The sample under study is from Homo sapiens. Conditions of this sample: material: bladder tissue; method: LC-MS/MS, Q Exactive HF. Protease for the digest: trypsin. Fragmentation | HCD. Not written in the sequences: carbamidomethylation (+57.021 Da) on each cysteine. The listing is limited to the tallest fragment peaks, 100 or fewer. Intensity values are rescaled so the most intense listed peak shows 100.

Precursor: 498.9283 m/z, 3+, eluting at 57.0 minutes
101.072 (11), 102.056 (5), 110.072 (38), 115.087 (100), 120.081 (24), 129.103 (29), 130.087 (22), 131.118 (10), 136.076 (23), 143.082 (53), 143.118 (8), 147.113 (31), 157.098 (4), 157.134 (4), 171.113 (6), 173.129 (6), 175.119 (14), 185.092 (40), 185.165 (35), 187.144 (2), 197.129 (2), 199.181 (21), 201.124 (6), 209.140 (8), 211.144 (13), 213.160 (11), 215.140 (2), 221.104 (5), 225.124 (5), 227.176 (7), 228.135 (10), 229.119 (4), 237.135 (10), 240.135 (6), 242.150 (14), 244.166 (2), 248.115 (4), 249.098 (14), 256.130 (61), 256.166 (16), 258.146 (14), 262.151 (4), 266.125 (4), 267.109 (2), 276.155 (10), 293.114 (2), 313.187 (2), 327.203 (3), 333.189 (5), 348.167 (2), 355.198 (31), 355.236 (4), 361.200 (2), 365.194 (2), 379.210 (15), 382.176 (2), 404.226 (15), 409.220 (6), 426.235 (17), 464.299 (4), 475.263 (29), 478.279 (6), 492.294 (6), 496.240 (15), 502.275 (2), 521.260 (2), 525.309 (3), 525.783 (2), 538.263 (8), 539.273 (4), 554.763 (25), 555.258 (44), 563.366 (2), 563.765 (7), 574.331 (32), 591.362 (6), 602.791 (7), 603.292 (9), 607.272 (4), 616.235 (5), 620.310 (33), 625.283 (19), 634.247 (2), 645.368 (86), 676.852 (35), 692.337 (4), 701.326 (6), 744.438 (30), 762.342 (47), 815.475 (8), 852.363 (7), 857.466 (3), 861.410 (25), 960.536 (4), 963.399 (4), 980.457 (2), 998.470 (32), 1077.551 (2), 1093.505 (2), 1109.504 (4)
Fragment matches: y1 +K 147.113, y2 +E 276.155, y4 +GY 496.240, y5 +E 625.283, y6 +H 762.342, y7 +V 861.410, y8 +H 998.470, y9 2+ +Q 563.765, y10 2+ +L 620.310, y11 2+ +L 676.852, b1 +[+43.0058]-V 143.082, b2 +L 256.166, y1-H2O 129.103, y1-NH3 130.087, y2-H2O 258.146, y5-H2O 607.272, y8-H2O 980.457, y9-NH3 1109.504, y9-H2O 2+ 554.763, y9-NH3 2+ 555.258, a1 115.087, internal-LL-CO 199.181, internal-HV-CO 209.140, internal-LL 227.176, internal-HV 237.135, internal-LQ 242.150, internal-HE-H2O 249.098, internal-QH 266.125, internal-HE 267.109, internal-YE 293.114, internal-LLQ 355.236, internal-QHV 365.194, internal-LQH 379.210, internal-LQHV 478.279, internal-LLQH 492.294, Imm-Q 101.072, Imm-E 102.056, Imm-H 110.072, Imm-Y 136.076
Interpretation: [+43.0058]-VLLQHVHEGYEK, almost certain, 99%
PTMs: carbamylation on the N-terminus
Molecular formula: C67H103N19O20
Calculated monoisotopic mass: 1493.7627 Da
Matched intensity: 54%
Bond coverage: 10 of 11
Protein match: E3 ubiquitin-protein ligase ARIH1 (ARIH1, Q9Y4X5)
Protein positions: 538-549
Taxon: Homo sapiens
Residues the ladder does not order: G9-Y10